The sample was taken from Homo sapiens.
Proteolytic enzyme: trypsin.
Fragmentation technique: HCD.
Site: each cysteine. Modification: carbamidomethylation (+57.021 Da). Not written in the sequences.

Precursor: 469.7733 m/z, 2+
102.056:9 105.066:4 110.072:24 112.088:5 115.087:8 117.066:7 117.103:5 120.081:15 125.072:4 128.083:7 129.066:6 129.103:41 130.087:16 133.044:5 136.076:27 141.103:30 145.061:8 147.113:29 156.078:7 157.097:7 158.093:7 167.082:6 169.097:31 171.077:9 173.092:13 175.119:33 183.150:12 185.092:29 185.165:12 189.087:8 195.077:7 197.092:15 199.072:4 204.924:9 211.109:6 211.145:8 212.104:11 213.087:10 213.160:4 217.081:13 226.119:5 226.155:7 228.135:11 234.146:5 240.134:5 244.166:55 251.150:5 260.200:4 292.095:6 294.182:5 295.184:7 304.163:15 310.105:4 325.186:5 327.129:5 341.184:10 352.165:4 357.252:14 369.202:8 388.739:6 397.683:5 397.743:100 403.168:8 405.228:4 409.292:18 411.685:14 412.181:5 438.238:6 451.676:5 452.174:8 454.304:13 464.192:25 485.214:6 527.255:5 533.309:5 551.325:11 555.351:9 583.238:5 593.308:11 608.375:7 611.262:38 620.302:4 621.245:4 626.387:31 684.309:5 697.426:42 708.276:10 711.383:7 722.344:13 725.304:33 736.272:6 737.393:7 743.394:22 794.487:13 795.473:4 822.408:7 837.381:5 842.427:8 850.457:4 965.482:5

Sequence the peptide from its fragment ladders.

Since the precursor at m/z 469.7733 has charge 2+, its neutral mass is 937.532 Da.

From a start of water plus a proton (19.018), the y ions read from the C-terminal end:
y1 147.113: +128.095 = K
y2 244.166: +97.053 = P
y3 357.252: +113.086 = L/I
y4 454.304: +97.052 = P
y5 555.351: +101.047 = T
y6 626.387: +71.036 = A
y7 697.426: +71.039 = A
y8 794.487: +97.061 = P
From the last y ion to the whole peptide (MH+): 144.05 = a gap that may be G + S (this step gives no order)

That gives <gap 144.05>PAATPLPK; these steps do not settle the rest. Mass does not tell L from I, so L stands for either.

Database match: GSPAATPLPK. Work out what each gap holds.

144.05: GS, 144.053 by calculation
The whole peptide comes to 937.523 Da, against 937.532 measured.

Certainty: fairly high
Peak identities: 117.066 (a2), 129.103 (y1-H2O), 130.087 (y1-NH3), 145.061 (b2), 147.113 (y1), 226.155 (y2-H2O), 240.134 (PAA internal), 244.166 (y2), 341.184 (PAAT internal), 357.252 (y3), 388.739 (y8-H2O++), 397.743 (y8++), 438.238 (PAATP internal), 454.304 (y4), 555.351 (y5), 608.375 (y6-H2O), 626.387 (y6), 697.426 (y7), 794.487 (y8)